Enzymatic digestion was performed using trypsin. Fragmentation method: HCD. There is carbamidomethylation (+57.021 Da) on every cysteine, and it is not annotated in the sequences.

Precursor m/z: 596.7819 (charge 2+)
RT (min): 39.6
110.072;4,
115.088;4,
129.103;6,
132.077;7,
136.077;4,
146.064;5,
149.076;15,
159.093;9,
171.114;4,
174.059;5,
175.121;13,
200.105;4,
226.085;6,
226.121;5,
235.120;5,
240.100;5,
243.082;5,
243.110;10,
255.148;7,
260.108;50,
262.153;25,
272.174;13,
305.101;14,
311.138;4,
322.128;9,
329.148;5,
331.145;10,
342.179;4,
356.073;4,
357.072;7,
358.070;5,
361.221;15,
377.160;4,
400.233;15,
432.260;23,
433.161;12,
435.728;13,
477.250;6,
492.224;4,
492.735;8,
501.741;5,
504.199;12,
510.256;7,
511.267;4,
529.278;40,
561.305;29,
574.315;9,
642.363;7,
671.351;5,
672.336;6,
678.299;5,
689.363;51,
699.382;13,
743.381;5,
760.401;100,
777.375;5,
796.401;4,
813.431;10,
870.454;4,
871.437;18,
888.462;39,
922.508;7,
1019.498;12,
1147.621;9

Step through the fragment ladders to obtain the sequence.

Precursor m/z 596.7819 at 2+ works out to 1191.549 Da neutral mass.

From a start of water plus a proton (19.018), the y ions read from the C-terminal end:
y1 175.121: +156.103 = R
y2 262.153: +87.032 = S
y3 361.221: +99.068 = V
y4 432.260: +71.039 = A
y5 561.305: +129.045 = E
y6 689.363: +128.058 = Q
y7 760.401: +71.038 = A
y8 888.462: +128.061 = Q
y9 1019.498: +131.036 = M
Mass difference, last y ion to MH+: 173.06 = M with the terminal +42.01

Start at 1.007 (a proton) and follow the b series from the N-terminus:
b1 174.059: +173.052 = M with the terminal +42.01
b2 305.101: +131.042 = M
b3 433.161: +128.060 = Q
b4 504.199: +71.038 = A

This spectrum was matched to [Acetyl]-MMQAQEAVSR, which has a computed mass of 1191.538 Da.

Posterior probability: 99%
Annotation: 146.064 -> a1; 171.114 -> internal AV; 174.059 -> b1; 175.121 -> y1; 200.105 -> internal QA; 260.108 -> internal MQ; 262.153 -> y2; 305.101 -> b2; 311.138 -> internal AQE-H2O; 329.148 -> internal AQE; 331.145 -> internal MQA; 361.221 -> y3; 432.260 -> y4; 433.161 -> b3; 435.728 -> y8-H2O(2+); 501.741 -> y9-NH3(2+); 504.199 -> b4; 510.256 -> y9(2+); 561.305 -> y5; 671.351 -> y6-H2O; 672.336 -> y6-NH3; 689.363 -> y6; 743.381 -> y7-NH3; 760.401 -> y7; 870.454 -> y8-H2O; 871.437 -> y8-NH3; 888.462 -> y8; 1019.498 -> y9